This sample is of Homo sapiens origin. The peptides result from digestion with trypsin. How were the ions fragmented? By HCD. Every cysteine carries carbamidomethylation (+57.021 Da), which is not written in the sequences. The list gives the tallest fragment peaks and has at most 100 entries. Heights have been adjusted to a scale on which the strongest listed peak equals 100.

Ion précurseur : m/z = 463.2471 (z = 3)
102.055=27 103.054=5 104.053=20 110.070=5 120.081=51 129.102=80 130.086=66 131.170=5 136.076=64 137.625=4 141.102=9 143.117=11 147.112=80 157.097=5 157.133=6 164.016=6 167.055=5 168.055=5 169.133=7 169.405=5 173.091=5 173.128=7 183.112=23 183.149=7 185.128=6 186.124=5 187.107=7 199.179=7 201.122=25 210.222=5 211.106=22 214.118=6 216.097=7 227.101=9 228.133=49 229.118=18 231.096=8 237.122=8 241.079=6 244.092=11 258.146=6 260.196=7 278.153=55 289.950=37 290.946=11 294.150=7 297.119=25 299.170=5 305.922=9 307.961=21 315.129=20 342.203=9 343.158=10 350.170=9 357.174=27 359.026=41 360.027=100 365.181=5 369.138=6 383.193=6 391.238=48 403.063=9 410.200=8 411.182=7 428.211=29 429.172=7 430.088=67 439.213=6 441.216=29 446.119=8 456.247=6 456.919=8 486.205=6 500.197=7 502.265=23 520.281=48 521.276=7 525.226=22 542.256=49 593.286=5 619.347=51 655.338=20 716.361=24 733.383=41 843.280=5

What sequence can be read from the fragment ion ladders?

A neutral mass of 1386.719 Da follows from the precursor at m/z 463.2471 with charge 3+.

In the y series, reading runs from the C-terminus and begins at water plus a proton (19.018):
y1 147.112: +128.094 = K
y2 278.153: +131.041 = M
y3 391.238: +113.085 = L/I
y4 520.281: +129.043 = E
y5 619.347: +99.066 = V
y6 733.383: +114.036 = N
From the final y ion to the whole peptide (MH+): 654.34 = unidentified residues

Starting from a proton (1.007), the b series reads from the N-terminus:
b2 228.133: +227.126 = maybe A + R, or L/I + N, or Q + V; order not shown
b3 357.174: +129.041 = E
b4 428.211: +71.037 = A
b5 542.256: +114.045 = N
b6 655.338: +113.082 = L/I

Reading, N- to C-terminus: [227.126 Da]EANLNVELMK (unresolved stretches are given as masses). Read L as L or I.

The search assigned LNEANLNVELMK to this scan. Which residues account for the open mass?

LN weighs 227.127, for the gap of 227.126.
The peptide's calculated mass is 1386.718 Da.

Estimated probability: 0.99
Assigned peaks:
102.055	immonium E
104.053	immonium M
129.102	y1-H2O
130.086	y1-NH3
147.112	y1
186.124	int NV-CO
201.122	int VE-CO
211.106	b2-NH3
214.118	int NV
216.097	int NE-CO
228.133	b2
229.118	int VE
244.092	int NE
278.153	y2
297.119	int NEA-H2O
299.170	int ANL
315.129	int NEA
342.203	int VEL
343.158	int NVE
357.174	b3
391.238	y3
410.200	b4-H2O
411.182	b4-NH3
428.211	b4
429.172	int NEAN
456.247	int LNVE
502.265	y4-H2O
520.281	y4
525.226	b5-NH3
542.256	b5
619.347	y5
655.338	b6
716.361	y6-NH3
733.383	y6